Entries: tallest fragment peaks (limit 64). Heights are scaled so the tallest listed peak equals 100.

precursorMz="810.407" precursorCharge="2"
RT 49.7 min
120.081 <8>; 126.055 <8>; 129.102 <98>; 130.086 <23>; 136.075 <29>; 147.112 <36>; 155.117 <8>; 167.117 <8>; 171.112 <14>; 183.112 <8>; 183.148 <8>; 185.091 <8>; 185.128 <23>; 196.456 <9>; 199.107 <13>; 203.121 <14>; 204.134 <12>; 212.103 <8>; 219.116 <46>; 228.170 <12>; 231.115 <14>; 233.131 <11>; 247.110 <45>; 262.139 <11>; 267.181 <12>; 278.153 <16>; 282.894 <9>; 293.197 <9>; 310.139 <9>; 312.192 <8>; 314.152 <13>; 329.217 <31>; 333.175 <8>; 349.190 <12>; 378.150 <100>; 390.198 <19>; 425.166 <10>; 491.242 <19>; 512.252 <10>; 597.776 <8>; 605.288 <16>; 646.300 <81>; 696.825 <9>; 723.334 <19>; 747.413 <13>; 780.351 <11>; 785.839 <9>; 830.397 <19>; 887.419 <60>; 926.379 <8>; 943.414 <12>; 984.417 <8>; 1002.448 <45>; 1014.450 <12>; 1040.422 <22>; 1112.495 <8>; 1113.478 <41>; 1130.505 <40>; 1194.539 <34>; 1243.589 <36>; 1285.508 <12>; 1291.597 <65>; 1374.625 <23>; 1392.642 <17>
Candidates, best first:
  KVTPPDDNQLYAMK	99%
PTMs: none; Theoretical neutral mass: 1618.8025 Da; Explained intensity: 38%; Backbone bonds with an ion: 7 of 13; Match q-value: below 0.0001; Observed mass: 1618.799 Da; Order not shown by the fragments: K1-V2, P5-L10
Fragment assignments: y1-H2O = 129.102; y1-NH3 = 130.086; immonium Y = 136.075; y1 = 147.112; b2 = 228.170; y2 = 278.153; int. PPD = 310.139; b3-NH3 = 312.192; b3 = 329.217; y3 = 349.190; int. PPDD = 425.166; y4 = 512.252; y10(2+) = 597.776; y11(2+) = 646.300; y12(2+) = 696.825; y10 = 1194.539; y11 = 1291.597; y12-H2O = 1374.625; y12 = 1392.642

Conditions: Sample species: Sparus aurata. Conditions of this sample: material: skin mucus; treatment: hypoxia. Proteins were proteolysed with trypsin. Instrument | Q Exactive.